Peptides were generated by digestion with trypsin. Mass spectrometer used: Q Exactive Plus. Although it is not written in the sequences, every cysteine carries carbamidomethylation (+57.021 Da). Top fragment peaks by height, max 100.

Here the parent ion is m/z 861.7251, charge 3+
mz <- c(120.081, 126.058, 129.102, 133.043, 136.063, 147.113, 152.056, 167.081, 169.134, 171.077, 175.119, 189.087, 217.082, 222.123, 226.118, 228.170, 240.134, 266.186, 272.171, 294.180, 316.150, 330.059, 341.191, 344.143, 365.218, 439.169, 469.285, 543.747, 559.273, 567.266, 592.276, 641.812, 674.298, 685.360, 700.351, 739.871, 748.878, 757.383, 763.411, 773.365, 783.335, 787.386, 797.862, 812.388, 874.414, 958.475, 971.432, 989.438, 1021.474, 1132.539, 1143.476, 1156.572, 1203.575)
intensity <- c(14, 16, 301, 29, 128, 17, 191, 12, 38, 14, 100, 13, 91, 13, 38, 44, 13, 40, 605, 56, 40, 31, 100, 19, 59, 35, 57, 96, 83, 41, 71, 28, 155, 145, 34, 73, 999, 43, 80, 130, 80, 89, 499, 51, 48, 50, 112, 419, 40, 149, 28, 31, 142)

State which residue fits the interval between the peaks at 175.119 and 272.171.
The spacing of 97.052 matches proline (P), whose residue mass is 97.053.

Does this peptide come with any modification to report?
Yes, this peptide has phosphorylation on S21.

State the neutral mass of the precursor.
By the relation M = (m/z − 1.00728) × 3, M is 2582.153 Da.

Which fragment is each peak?
748.88 = y14-H3PO4 2+, 272.17 = y2, 797.86 = y14 2+, 989.44 = b9, 674.30 = b6, 1132.54 = y10-H3PO4, 685.36 = y6-H3PO4, 1203.58 = y11-H3PO4, 971.43 = b9-H2O, 341.19 = y3-H3PO4, 175.12 = y1, 543.75 = b10 2+, 217.08 = b2, 787.39 = b7, 559.27 = b5, 783.34 = y6, 592.28 = b11 2+, 365.22 = int PPVA, 469.29 = y4-H3PO4, 294.18 = int PPV, 958.48 = y8-H3PO4, 874.41 = b8, 228.17 = int VK, 567.27 = y4, 1021.47 = y19-H3PO4 2+, 316.15 = b3, 439.17 = y3, 700.35 = y13-H3PO4 2+, 133.04 = imm. C(cam), 641.81 = b12 2+, 1143.48 = y9, 344.14 = int DDL, 189.09 = a2

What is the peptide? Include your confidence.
{"TDVKDDLSDPPVASSCISEKS[Phospho]PR": "high, 99%"}